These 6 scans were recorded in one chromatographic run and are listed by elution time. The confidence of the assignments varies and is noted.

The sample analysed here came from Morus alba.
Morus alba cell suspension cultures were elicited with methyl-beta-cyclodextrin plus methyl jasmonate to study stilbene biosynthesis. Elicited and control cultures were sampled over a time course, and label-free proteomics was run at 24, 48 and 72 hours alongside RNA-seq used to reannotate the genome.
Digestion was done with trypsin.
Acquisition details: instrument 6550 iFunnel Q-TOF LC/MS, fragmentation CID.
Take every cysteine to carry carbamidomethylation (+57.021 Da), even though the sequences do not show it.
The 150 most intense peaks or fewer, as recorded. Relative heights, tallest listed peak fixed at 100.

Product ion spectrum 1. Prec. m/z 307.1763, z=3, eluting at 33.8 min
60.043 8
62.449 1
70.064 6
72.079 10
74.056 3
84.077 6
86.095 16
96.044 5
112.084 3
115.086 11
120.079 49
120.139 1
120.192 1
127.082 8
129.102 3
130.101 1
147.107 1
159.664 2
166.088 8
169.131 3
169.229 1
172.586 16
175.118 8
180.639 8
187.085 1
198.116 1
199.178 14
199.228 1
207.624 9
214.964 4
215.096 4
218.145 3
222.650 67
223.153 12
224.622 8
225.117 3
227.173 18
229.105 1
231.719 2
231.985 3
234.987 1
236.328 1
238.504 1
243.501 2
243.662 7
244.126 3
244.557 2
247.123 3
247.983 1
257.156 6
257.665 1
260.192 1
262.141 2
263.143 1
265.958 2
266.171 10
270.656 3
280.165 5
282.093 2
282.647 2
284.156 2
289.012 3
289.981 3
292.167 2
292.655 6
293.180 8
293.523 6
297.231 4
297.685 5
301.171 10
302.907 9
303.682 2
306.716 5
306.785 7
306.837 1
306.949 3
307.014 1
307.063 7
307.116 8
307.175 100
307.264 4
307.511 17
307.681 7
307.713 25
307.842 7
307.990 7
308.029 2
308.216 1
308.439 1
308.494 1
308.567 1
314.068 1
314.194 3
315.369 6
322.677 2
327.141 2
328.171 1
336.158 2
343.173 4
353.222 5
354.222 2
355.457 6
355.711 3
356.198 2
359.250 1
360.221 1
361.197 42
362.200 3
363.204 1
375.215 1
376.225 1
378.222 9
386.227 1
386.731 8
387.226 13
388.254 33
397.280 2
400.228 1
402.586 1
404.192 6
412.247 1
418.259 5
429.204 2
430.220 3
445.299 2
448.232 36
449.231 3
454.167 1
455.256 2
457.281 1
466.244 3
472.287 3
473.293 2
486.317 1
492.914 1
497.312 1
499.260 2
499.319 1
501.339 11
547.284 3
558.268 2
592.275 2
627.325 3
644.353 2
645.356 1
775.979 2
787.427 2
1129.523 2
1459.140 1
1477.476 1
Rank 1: FKPVSWR (confidence 0.98)
Elemental formula: C45H66N12O9; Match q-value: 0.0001; Neutral mass: 918.507 Da; Residues the ladder does not order: P3-V4
Peak annotations: y1 (175.12), y2 (361.20), y3 (448.23), y3(2+) (224.62), y5 (644.35), y5(2+) (322.68), y6(2+) (386.73), b4 (472.29), b5(2+) (280.17), y2-17(2+) (172.59), y3-18 (430.22), y5-17 (627.33), b3-17 (356.20), b4-17 (455.26), precursor-18(3+) (301.17), precursor(3+) (307.18), immonium S (60.04), immonium P (70.06), immonium V (72.08), immonium F (120.08), precursor(3+) M+1 (307.51), y2 M+1 (362.20), y2 M+2 (363.20), y3 M+1 (449.23), y5 M+1 (645.36)

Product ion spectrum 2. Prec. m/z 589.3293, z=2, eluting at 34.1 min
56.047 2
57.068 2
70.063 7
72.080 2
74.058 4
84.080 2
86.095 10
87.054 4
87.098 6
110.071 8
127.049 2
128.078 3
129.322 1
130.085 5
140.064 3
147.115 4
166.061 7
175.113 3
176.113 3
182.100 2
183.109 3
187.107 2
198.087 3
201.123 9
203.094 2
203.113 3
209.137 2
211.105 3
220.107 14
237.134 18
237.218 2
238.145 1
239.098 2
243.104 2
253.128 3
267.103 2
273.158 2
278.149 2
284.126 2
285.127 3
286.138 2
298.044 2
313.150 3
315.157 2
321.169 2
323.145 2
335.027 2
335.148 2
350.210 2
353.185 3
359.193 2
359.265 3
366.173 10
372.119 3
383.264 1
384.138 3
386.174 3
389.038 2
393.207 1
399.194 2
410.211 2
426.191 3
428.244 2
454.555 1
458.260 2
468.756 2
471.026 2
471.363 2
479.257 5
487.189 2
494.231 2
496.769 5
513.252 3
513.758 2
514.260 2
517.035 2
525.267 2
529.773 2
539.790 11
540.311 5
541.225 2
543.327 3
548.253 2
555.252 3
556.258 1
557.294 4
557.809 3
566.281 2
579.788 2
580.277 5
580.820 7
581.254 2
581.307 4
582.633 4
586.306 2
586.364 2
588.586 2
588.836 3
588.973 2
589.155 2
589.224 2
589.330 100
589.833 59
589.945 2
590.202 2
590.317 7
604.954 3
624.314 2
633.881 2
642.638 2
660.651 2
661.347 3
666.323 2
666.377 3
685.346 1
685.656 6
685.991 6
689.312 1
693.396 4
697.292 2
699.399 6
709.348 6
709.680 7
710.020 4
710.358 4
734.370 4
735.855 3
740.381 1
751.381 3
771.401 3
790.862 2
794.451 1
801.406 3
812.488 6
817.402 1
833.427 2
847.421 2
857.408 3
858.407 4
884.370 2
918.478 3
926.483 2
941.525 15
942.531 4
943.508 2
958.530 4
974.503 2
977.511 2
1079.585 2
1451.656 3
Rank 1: VHELGGPEVLK (confidence 0.90)
Elemental formula: C53H88N14O16; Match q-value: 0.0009; Neutral mass: 1176.644 Da; Residues the ladder does not order: G5-E8
Peak annotations: y1 (147.12), y3 (359.27), y7 (699.40), y7(2+) (350.21), y8 (812.49), y9 (941.53), y10(2+) (539.79), b2 (237.13), b3 (366.17), b4 (479.26), b8(2+) (410.21), b9 (918.48), y1-17 (130.09), a2 (209.14), precursor-17(2+) (580.82), precursor(2+) (589.33), internal GPE (284.13), immonium P (70.06), immonium V (72.08), immonium K-17 (84.08), immonium L/I (86.10), immonium H (110.07), precursor(2+) M+1 (589.83), y9 M+1 (942.53)

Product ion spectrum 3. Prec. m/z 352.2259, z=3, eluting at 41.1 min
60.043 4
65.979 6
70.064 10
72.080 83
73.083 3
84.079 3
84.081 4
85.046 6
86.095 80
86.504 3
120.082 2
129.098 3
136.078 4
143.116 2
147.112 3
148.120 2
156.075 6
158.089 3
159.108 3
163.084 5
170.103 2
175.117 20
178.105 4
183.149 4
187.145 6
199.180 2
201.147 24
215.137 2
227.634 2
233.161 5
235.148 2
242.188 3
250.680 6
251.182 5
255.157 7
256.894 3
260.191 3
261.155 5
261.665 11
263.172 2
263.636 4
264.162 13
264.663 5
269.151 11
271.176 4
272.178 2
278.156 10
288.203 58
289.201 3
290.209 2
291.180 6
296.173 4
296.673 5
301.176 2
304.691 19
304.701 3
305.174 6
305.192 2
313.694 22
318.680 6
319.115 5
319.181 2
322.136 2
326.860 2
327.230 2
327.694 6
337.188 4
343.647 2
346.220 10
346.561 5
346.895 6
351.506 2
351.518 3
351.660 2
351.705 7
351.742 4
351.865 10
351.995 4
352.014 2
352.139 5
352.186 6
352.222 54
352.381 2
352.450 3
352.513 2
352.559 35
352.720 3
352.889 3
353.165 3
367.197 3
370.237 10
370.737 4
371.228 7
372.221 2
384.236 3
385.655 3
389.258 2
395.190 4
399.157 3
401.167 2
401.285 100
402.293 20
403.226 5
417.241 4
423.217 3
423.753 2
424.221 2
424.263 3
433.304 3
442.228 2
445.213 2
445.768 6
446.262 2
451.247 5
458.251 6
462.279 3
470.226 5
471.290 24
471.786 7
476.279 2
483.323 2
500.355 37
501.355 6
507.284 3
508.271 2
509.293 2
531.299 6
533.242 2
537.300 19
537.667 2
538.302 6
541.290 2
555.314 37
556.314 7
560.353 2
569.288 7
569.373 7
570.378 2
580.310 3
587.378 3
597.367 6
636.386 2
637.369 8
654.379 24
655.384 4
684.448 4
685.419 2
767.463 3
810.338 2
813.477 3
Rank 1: GQRRGVLIR (confidence 0.75)
Neutral mass: 1053.656 Da
Peak annotations: y1 (175.12), y2 (288.20), y3 (401.29), y3(2+) (201.15), y4 (500.36), y4(2+) (250.68), b5 (555.31), b5(2+) (278.16), b6 (654.38), b6(2+) (327.69), b7 (767.46), b7(2+) (384.24), y2-17 (271.18), y4-17 (483.32), b3-17(2+) (163.08), b5-18 (537.30), b5-18(2+) (269.15), precursor-18(3+) (346.22), precursor(3+) (352.22), immonium V (72.08), immonium L/I (86.10), immonium V M+1 (73.08), y3 M+1 (402.29), y4 M+1 (501.36), b5-18 M+1 (538.30), b5 M+1 (556.31), b6 M+1 (655.38)

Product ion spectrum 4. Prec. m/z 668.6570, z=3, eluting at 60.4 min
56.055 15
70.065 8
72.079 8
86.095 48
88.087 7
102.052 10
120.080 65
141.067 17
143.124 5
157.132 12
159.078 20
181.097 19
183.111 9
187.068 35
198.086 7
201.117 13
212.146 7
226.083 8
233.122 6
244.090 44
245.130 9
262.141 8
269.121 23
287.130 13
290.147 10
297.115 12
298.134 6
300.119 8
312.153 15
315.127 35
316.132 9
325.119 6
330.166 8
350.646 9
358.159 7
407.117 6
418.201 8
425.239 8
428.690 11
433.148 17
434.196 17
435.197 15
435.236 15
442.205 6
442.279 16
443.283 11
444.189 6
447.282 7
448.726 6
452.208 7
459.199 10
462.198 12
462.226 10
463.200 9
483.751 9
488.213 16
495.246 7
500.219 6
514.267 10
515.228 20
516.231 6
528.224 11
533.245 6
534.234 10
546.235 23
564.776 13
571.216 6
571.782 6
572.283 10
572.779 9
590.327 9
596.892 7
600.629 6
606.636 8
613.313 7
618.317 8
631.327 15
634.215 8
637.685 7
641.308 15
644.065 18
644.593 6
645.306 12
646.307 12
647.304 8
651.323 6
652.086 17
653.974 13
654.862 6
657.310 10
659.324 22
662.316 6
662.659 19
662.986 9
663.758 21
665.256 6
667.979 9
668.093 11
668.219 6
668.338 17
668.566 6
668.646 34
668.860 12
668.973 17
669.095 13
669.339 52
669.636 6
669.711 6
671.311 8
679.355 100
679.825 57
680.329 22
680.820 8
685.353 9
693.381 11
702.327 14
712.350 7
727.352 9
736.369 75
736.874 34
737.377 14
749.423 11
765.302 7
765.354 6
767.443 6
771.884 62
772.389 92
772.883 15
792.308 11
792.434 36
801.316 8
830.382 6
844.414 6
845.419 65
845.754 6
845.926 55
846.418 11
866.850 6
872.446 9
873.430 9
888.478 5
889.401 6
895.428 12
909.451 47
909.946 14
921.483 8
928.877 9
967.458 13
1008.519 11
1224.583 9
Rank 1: ADGAFAISEDRWNEPLGR (confidence 0.99)
Elemental formula: C87H130N26O29; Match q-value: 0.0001; Neutral mass: 2002.949 Da; Residues the ladder does not order: A1-D2, S8-E9, R11-W12, N13-E14, L16-R18
Peak annotations: y4 (442.28), y6 (685.35), y8(2+) (514.27), y9(2+) (571.78), y11(2+) (679.83), y12(2+) (736.37), y13(2+) (771.88), y14(2+) (845.42), y16(2+) (909.45), y16(3+) (606.64), b2 (187.07), b3 (244.09), b4 (315.13), b5 (462.20), b7 (646.31), b15(2+) (830.38), y11-17(2+) (671.31), y12-18(2+) (727.35), b3-18 (226.08), b4-18 (297.12), b5-18 (444.19), b6-18 (515.23), a2 (159.08), precursor-18(3+) (662.66), internal AFA (290.15), internal ISE-18 (312.15), internal ISE (330.17), immonium P (70.07), immonium L/I (86.10), immonium F (120.08), b4 M+1 (316.13), b6-18 M+1 (516.23), y11(2+) M+1 (680.33), y12(2+) M+1 (736.87), y12(2+) M+2 (737.38), y13(2+) M+1 (772.39), y14(2+) M+1 (845.93), y16(2+) M+1 (909.95)

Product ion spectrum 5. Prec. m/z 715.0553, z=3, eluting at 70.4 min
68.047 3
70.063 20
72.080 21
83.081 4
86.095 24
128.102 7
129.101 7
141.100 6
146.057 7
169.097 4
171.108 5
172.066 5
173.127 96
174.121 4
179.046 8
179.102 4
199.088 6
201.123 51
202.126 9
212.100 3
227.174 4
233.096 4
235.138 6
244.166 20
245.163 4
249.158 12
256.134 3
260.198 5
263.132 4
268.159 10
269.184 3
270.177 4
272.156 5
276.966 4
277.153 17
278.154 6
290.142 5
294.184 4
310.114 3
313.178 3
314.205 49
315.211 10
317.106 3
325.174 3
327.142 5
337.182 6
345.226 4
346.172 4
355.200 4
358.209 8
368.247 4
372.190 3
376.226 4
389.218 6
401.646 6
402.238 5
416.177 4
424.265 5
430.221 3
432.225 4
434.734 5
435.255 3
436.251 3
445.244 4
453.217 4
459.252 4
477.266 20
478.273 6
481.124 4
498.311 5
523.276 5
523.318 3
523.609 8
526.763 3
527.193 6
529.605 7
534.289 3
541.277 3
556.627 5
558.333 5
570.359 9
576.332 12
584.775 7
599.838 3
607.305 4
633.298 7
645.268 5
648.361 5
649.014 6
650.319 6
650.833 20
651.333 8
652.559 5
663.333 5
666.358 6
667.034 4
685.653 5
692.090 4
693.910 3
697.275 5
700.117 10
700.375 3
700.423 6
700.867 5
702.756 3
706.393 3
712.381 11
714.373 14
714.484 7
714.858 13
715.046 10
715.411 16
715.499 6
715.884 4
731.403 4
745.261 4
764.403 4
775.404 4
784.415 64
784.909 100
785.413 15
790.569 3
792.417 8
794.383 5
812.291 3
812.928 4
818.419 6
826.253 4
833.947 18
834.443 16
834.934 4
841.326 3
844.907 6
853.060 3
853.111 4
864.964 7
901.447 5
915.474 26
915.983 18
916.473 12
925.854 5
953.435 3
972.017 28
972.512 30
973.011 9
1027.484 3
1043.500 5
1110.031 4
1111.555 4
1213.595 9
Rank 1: SILYVPAVSPMGKDDIVNPK (confidence 0.90)
Elemental formula: C97H159N23O29S; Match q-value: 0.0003; Neutral mass: 2142.144 Da; Residues the ladder does not order: S1-I2, P6-A7, P10-D15, I16-V17, P19-K20
Peak annotations: y2 (244.17), y3 (358.21), y5 (570.36), y11(2+) (607.31), y12(2+) (650.83), y13(2+) (700.38), y15(2+) (784.42), y16(2+) (833.95), y17(2+) (915.47), y18(2+) (972.02), b2 (201.12), b3 (314.21), b4 (477.27), b5 (576.33), y1-18 (129.10), y15-18(2+) (775.40), b4-18 (459.25), b5-18 (558.33), b16-18(2+) (834.93), a2 (173.13), internal PA-28 (141.10), internal PA (169.10), internal IL (227.17), internal LY-28 (249.16), internal LY (277.15), internal GKDD (416.18), immonium P (70.06), immonium V (72.08), immonium L/I (86.10), b2 M+1 (202.13), internal LY M+1 (278.15), b3 M+1 (315.21), b4 M+1 (478.27), y12(2+) M+1 (651.33), y16(2+) M+1 (834.44), y17(2+) M+1 (915.98), y18(2+) M+1 (972.51), y18(2+) M+2 (973.01)

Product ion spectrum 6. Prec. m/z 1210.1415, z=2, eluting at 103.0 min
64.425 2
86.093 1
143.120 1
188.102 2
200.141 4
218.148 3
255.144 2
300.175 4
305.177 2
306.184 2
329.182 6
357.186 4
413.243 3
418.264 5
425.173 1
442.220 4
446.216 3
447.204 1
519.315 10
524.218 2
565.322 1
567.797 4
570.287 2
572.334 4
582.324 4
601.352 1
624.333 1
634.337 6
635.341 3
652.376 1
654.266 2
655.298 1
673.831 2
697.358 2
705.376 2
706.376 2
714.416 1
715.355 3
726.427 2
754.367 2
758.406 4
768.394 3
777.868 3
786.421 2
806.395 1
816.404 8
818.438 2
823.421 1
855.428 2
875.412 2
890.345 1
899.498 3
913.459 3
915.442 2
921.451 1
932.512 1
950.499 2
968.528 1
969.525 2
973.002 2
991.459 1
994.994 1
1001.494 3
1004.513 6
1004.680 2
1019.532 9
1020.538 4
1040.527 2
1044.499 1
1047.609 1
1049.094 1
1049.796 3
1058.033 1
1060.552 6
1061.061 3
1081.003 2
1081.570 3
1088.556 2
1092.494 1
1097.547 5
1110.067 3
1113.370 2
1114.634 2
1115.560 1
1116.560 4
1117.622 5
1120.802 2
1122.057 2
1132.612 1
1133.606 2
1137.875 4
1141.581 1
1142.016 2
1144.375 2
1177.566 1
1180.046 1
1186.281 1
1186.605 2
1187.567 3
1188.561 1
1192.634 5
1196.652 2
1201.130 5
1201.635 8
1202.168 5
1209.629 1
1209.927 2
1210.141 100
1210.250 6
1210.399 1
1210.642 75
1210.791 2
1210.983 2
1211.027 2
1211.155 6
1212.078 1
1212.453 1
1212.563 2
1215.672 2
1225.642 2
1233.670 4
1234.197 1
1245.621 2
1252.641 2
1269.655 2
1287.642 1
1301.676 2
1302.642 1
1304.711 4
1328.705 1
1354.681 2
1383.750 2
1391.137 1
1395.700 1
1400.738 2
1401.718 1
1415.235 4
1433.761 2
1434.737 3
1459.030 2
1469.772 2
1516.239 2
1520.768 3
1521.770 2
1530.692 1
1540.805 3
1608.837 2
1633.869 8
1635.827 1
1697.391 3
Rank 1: WLLGGTSALSEATISNLADTLSAK (confidence 0.98)
Elemental formula: C106H175N27O37; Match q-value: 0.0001; Neutral mass: 2418.268 Da; Residues the ladder does not order: W1-L2, L3-A8, N16-L17, A23-K24
Peak annotations: y2 (218.15), y3 (305.18), y4 (418.26), y5 (519.32), y6 (634.34), y7 (705.38), y9 (932.51), y10 (1019.53), y11 (1132.61), y12 (1233.67), y13 (1304.71), y14 (1433.76), y15 (1520.77), y16 (1633.87), y22(2+) (1060.55), b2 (300.18), b8 (786.42), b9 (899.50), b11 (1115.56), b12 (1186.61), b13 (1287.64), b14 (1400.74), y2-18 (200.14), y12-18 (1215.67), y21-18(2+) (994.99), b7-18 (697.36), b8-18 (768.39), b10-18 (968.53), b11-18 (1097.55), b13-18 (1269.66), b15-18 (1469.77), precursor-18(2+) (1201.13), precursor-17(2+) (1201.64), precursor(2+) (1210.14), internal LGGT (329.18), immonium L/I (86.09), y6 M+1 (635.34), y7 M+1 (706.38), b10-18 M+1 (969.53), y10 M+1 (1020.54), y22(2+) M+1 (1061.06), precursor(2+) M+1 (1210.64), y15 M+1 (1521.77)